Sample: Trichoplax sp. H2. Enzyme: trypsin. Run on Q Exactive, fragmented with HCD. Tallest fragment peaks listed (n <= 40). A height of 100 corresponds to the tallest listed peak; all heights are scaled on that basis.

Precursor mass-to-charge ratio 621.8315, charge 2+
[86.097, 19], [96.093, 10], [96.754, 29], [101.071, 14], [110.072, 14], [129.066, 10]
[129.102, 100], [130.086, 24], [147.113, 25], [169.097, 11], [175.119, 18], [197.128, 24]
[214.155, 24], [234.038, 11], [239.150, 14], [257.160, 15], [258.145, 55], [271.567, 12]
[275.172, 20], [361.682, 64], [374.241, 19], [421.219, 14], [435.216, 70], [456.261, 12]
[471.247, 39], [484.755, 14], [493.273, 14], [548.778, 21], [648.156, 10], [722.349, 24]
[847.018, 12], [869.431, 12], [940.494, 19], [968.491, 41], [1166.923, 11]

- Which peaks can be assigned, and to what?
  147.113 -> y1, 275.172 -> y2, 374.241 -> y3, 456.261 -> b4, 722.349 -> b6, 361.682 -> b6²⁺, 869.431 -> b7, 435.216 -> b7²⁺, 968.491 -> b8, 484.755 -> b8²⁺, 548.778 -> b9²⁺, 129.102 -> y1-H2O, 130.086 -> y1-NH3, 257.160 -> y2-H2O, 258.145 -> y2-NH3, 940.494 -> y8-NH3, 86.097 -> imm. L/I, 101.071 -> imm. Q, 110.072 -> imm. H

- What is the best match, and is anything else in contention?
  REGLHEFVQK
Reliability: 0.99

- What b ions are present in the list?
  b4, b6, b7, b8 and b9.

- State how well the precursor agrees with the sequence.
  The mass error is -2.6 ppm, as the calculated m/z is 621.8331.

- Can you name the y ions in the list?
  y1, y2 and y3.